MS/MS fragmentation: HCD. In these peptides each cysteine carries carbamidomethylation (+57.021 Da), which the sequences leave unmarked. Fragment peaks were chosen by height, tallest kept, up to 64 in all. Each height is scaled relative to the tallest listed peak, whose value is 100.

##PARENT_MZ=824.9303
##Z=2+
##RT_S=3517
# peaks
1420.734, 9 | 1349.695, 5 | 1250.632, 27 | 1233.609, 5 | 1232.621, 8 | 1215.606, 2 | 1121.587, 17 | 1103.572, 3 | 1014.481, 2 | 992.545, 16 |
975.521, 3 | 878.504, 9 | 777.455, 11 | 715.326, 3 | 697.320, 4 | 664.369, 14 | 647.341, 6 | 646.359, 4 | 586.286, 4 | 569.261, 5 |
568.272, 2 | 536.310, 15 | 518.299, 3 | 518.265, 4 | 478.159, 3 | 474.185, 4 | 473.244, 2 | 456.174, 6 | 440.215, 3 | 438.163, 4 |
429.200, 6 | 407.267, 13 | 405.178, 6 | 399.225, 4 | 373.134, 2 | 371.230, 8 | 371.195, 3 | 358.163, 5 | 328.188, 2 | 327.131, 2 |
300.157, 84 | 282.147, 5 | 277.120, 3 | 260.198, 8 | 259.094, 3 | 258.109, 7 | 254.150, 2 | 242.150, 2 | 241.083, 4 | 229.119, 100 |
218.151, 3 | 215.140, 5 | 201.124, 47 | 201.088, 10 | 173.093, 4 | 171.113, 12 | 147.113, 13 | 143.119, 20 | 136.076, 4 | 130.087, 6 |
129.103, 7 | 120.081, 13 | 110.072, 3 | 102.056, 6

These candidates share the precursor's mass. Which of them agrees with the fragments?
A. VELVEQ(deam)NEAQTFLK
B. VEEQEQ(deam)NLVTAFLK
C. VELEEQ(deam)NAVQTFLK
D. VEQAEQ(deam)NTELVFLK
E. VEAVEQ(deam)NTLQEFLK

E: VEAVEQ(deam)NTLQEFLK. Matched fragment ions of the b and y series: 5 for A, 7 for B, 5 for C, 5 for D and 15 for E.

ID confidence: very strong
Interpreted peaks:
- immonium E, 102.056
- immonium F, 120.081
- y1-H2O, 129.103
- y1-NH3, 130.087
- internal-AV-CO, 143.119
- y1, 147.113
- internal-AV, 171.113
- internal-EA-CO, 173.093
- internal-EA, 201.088
- a2, 201.124
- internal-TL, 215.140
- b2, 229.119
- internal-EQ(deam)-H2O, 241.083
- internal-LQ, 242.150
- internal-QE, 258.109
- internal-EQ(deam), 259.094
- y2, 260.198
- internal-EF, 277.120
- b3-H2O, 282.147
- b3, 300.157
- internal-VEQ(deam), 358.163
- internal-LQE, 371.195
- a4, 371.230
- internal-EQ(deam)N, 373.134
- b4, 399.225
- internal-QEF, 405.178
- y3, 407.267
- internal-EAVE, 429.200
- internal-EQ(deam)NT, 474.185
- internal-LQEF, 518.265
- y4-H2O, 518.299
- y4, 536.310
- y5-H2O, 646.359
- y5-NH3, 647.341
- y5, 664.369
- y6, 777.455
- y7, 878.504
- y8-NH3, 975.521
- y8, 992.545
- y9-H2O, 1103.572
- y9, 1121.587
- y10-H2O, 1232.621
- y10-NH3, 1233.609
- y10, 1250.632
- y11, 1349.695
- y12, 1420.734